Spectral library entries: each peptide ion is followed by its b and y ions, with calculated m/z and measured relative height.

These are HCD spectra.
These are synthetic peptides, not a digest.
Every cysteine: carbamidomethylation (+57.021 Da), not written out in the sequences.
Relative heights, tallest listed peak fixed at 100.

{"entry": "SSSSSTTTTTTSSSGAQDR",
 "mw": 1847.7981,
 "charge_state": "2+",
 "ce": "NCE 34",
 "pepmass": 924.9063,
 "mz": [1587.709,1500.677,1413.645,1312.598,1211.550,1110.502,1009.454,908.407,807.359,720.327,638.263,633.295,546.263,537.215,489.242,436.167,418.204,349.135,290.146,262.103,175.119,175.071],
 "intensity": [5,19,39,74,84,100,91,77,58,39,4,23,19,3,4,4,10,7,6,5,26,11],
 "ann": ["y16","y15","y14","y13","y12","y11","y10","y9","y8","y7","b7","y6","y5","b6","y4","b5","y3","b4","y2","b3","y1","b2"]}

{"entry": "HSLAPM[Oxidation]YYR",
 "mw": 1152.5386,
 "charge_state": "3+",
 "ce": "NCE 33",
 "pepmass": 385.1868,
 "mz": [648.281,501.246,409.219,373.171,338.182,225.098,175.119],
 "intensity": [10,59,100,6,54,33,65],
 "ann": ["y4","y3","b4","y5 2+","y2","b2","y1"]}

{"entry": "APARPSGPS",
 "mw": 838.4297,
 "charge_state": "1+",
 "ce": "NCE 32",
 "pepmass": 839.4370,
 "mz": [734.394,671.347,637.342,600.310,444.209,396.235,260.124],
 "intensity": [8,10,13,16,57,100,8],
 "ann": ["b8","y7","b7","y6","y5","b4","y3"]}

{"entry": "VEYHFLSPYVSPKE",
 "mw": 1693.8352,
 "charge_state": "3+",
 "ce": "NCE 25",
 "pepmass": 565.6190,
 "mz": [1235.609,1166.609,1136.541,1019.541,973.478,906.457,876.425,819.425,798.391,789.393,774.398,733.869,722.372,676.309,661.824,652.338,618.308,568.774,559.309,529.241,487.243,460.240,453.732,438.716,410.216,395.200,373.208,361.690,338.658,280.158,276.155,265.124,230.624,229.118,187.108,148.060],
 "intensity": [1,2,13,2,1,7,41,30,9,17,1,13,22,9,1,2,3,8,47,5,26,45,12,11,100,4,28,1,3,5,9,1,2,10,2,6],
 "ann": ["b10","y10","b9","y9","b8","y8","b7","y7","y13 2+","b6","b13 2+","y12 2+","y6","b5","b11 2+","y11 2+","b10 2+","b9 2+","y5","b4","b8 2+","y4","y8 2+","b7 2+","y7 2+","b6 2+","y3","y6 2+","b5 2+","y5 2+","y2","b4 2+","y4 2+","b2","y3 2+","y1"]}

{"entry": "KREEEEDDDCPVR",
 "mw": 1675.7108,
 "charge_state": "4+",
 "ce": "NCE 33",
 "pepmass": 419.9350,
 "mz": [1146.455,1031.428,916.401,801.374,672.331,573.731,543.289,531.271,516.217,458.704,414.246,401.190,371.240,336.669,285.203,274.187,272.148,266.139,186.124,175.119],
 "intensity": [1,2,2,3,5,30,3,5,29,21,1,8,100,2,1,19,1,2,20,34],
 "ann": ["b9","b8","b7","b6","b5","b9 2+","b4","y4","b8 2+","b7 2+","b3","b6 2+","y3","b5 2+","b2","y2","b4 2+","y4 2+","y3 2+","y1"]}

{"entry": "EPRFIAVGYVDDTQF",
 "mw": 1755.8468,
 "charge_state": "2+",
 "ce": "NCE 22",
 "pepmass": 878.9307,
 "mz": [1463.717,1362.669,1247.642,1132.615,1043.468,1033.547,944.400,887.378,813.462,796.391,732.362,724.315,714.393,681.838,643.356,625.246,510.219,395.193,383.204,294.145,166.086],
 "intensity": [31,21,24,64,36,48,81,8,100,96,51,46,42,8,42,31,7,34,6,74,9],
 "ann": ["b13","b12","b11","b10","y9","b9","y8","y7","b7","b14 2+","b13 2+","y6","b6","b12 2+","b5","y5","y4","y3","b3","y2","y1"]}

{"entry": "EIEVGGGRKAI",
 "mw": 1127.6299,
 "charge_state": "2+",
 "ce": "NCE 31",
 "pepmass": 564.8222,
 "mz": [886.510,757.468,658.399,601.378,544.357,500.301,499.275,471.245,443.759,379.238,372.177,331.234,329.703,301.193,243.134,203.139,132.102],
 "intensity": [50,48,100,13,3,6,7,1,17,13,22,1,7,1,22,2,2],
 "ann": ["y9","y8","y7","y6","y5","y10 2+","b10 2+","b4","y9 2+","y8 2+","b3","y3","y7 2+","y6 2+","b2","y2","y1"]}

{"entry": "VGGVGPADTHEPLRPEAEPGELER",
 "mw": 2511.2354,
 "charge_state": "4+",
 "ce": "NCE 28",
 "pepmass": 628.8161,
 "mz": [1126.537,1100.535,1072.024,1023.498,987.979,930.466,906.947,900.442,879.942,829.405,811.413,805.063,786.056,780.049,767.049,746.891,734.026,715.019,700.362,698.365,682.668,658.989,656.325,653.325,641.823,620.646,615.809,604.967,603.310,586.964,563.772,546.288,538.274,510.741,498.263,446.220,417.246,415.206,370.208,350.685,313.187,304.162,214.119,209.126,175.119,157.097],
 "intensity": [1,2,3,2,3,3,1,1,3,1,4,68,29,1,9,14,100,31,4,1,1,2,1,1,1,7,1,1,1,2,1,1,1,1,1,1,2,1,3,6,12,1,36,1,3,32],
 "ann": ["y10","y20 2+","y19 2+","y18 2+","y17 2+","y16 2+","b18 2+","y8","y15 2+","y7","y14 2+","y23 3+","y22 3+","b23 3+","y21 3+","y13 2+","y20 3+","y19 3+","y6","y12 2+","y18 3+","y17 3+","b20 3+","b8","y11 2+","y16 3+","b13 2+","b18 3+","y5","y15 3+","y10 2+","y4","b16 3+","b11 2+","y13 3+","b10 2+","y3","y7 2+","b5","y6 2+","b4","y2","b3","y3 2+","y1","b2"]}

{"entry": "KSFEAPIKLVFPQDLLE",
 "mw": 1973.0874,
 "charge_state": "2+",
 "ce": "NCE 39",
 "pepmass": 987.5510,
 "mz": [1260.735,1113.667,1014.598,901.514,861.435,800.940,773.419,714.367,660.335,563.282,557.337,507.803,492.245,363.203,261.145,216.134,148.060],
 "intensity": [27,40,38,26,11,12,53,38,16,100,6,13,21,17,48,25,33],
 "ann": ["b11","b10","b9","b8","y7","b14 2+","b7","y6","b6","b5","b10 2+","b9 2+","b4","b3","y2","b2","y1"]}